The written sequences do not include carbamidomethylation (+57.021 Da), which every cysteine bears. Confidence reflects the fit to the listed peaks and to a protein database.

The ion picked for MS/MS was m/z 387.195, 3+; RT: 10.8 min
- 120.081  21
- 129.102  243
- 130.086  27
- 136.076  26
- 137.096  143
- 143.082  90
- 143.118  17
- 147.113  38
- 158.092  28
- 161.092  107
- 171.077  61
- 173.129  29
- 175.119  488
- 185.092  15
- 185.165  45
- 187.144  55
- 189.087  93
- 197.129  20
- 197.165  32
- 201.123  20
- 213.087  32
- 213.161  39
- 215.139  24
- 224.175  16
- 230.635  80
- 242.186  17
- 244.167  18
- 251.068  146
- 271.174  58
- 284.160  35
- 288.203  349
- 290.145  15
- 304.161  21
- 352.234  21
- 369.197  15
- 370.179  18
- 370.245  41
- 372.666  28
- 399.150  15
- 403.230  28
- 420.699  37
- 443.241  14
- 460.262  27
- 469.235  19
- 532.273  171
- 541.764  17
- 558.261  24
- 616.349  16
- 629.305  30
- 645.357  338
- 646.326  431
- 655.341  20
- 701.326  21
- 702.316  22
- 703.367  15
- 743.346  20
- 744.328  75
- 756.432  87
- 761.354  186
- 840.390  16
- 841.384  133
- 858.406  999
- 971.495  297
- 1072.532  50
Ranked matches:
#1 STLPDADRER, secure, 99%
PTMs: none | Molecular formula: C46H78N16O19 | Calculated mass: 1158.5629 Da | Bonds covered: 8 of 9 | Source protein: Alpha-actinin-4 (ACTN4, O43707) | Location: 575-584 | Neutral mass: 1158.563 Da | Order taken from the database: A6-D7
Explained peaks:
- 120.081  21 (unknown)
- 129.102  243 (unknown)
- 130.086  27 (unknown)
- 136.076  26 (unknown)
- 137.096  143 (unknown)
- 143.082  90 (unknown)
- 143.118  17 (unknown)
- 147.113  38 (unknown)
- 158.092  28 (y1-NH3)
- 161.092  107 (a2)
- 171.077  61 (b2-H2O)
- 173.129  29 (unknown)
- 175.119  488 (y1)
- 185.092  15 (PD-CO internal)
- 185.165  45 (unknown)
- 187.144  55 (TL-CO internal)
- 189.087  93 (b2)
- 197.129  20 (TL-H2O internal)
- 197.165  32 (unknown)
- 201.123  20 (unknown)
- 213.087  32 (PD internal)
- 213.161  39 (unknown)
- 215.139  24 (TL internal)
- 224.175  16 (unknown)
- 230.635  80 (y3++)
- 242.186  17 (unknown)
- 244.167  18 (unknown)
- 251.068  146 (unknown)
- 271.174  58 (unknown)
- 284.160  35 (b3-H2O)
- 288.203  349 (unknown)
- 290.145  15 (unknown)
- 304.161  21 (y2)
- 352.234  21 (unknown)
- 369.197  15 (unknown)
- 370.179  18 (unknown)
- 370.245  41 (unknown)
- 372.666  28 (y6-NH3++)
- 399.150  15 (PDAD internal)
- 403.230  28 (unknown)
- 420.699  37 (y7-H2O++)
- 443.241  14 (y3-NH3)
- 460.262  27 (y3)
- 469.235  19 (unknown)
- 532.273  171 (unknown)
- 541.764  17 (unknown)
- 558.261  24 (y4-NH3)
- 616.349  16 (unknown)
- 629.305  30 (y5-NH3)
- 645.357  338 (unknown)
- 646.326  431 (y5)
- 655.341  20 (unknown)
- 701.326  21 (unknown)
- 702.316  22 (unknown)
- 703.367  15 (unknown)
- 743.346  20 (y6-H2O)
- 744.328  75 (y6-NH3)
- 756.432  87 (unknown)
- 761.354  186 (y6)
- 840.390  16 (y7-H2O)
- 841.384  133 (y7-NH3)
- 858.406  999 (y7)
- 971.495  297 (y8)
- 1072.532  50 (y9)

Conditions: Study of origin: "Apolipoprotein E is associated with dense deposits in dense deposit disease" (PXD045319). This one is from Homo sapiens. FFPE kidney sections; glomeruli laser-microdissected, heat-extracted in Tris/zwittergent, reduced (TCEP), alkylated, trypsin/LysC digested; nanoLC C18 80-min gradient, DDA on Orbitrap Exploris 480 or Q Exactive HF. The sample: material: laser-microdissected glomeruli (FFPE kidney biopsy). Digestion enzyme: trypsin.